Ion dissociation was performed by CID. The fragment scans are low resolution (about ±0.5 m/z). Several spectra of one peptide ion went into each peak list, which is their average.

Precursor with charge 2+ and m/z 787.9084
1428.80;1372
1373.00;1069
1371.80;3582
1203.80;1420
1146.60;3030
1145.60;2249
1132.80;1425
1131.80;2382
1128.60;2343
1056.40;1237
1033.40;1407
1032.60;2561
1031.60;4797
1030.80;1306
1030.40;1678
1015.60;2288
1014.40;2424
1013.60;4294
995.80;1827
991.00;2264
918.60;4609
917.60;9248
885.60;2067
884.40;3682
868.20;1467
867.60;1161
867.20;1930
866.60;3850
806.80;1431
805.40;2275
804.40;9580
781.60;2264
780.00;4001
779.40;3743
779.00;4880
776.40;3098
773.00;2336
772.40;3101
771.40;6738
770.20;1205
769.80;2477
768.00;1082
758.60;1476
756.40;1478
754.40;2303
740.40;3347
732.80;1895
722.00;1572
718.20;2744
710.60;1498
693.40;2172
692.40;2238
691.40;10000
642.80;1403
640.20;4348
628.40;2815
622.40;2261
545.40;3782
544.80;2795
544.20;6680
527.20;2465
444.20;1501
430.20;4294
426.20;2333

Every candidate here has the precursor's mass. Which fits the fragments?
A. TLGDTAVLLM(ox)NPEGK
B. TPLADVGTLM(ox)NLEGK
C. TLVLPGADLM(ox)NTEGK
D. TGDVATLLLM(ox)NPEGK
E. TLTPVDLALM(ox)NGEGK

It is D, TGDVATLLLM(ox)NPEGK. Matching b and y ions: 11 for A, 4 for B, 2 for C, 15 for D and 3 for E.

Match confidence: confident
What each peak is: 430.20 (y4) | 544.20 (y5) | 691.40 (y6) | 804.40 (y7) | 917.60 (y8) | 1030.40 (y9) | 1131.80 (y10) | 444.20 (b5) | 771.40 (b8) | 884.40 (b9) | 1031.60 (b10) | 1145.60 (b11) | 1371.80 (b13) | 1428.80 (b14) | 426.20 (b5-H2O) | 866.60 (b9-H2O) | 1128.60 (b11-NH3) | 527.20 (b6-H2O or y5-NH3) | 1013.60 (b10-H2O or y9-NH3) | 779.00 (precursor-H2O(2+)) | 692.40 (y6 iso1) | 772.40 (b8 iso1) | 805.40 (y7 iso1) | 885.60 (b9 iso1) | 918.60 (y8 iso1) | 1032.60 (b10 iso1) | 1132.80 (y10 iso1) | 1373.00 (b13 iso1)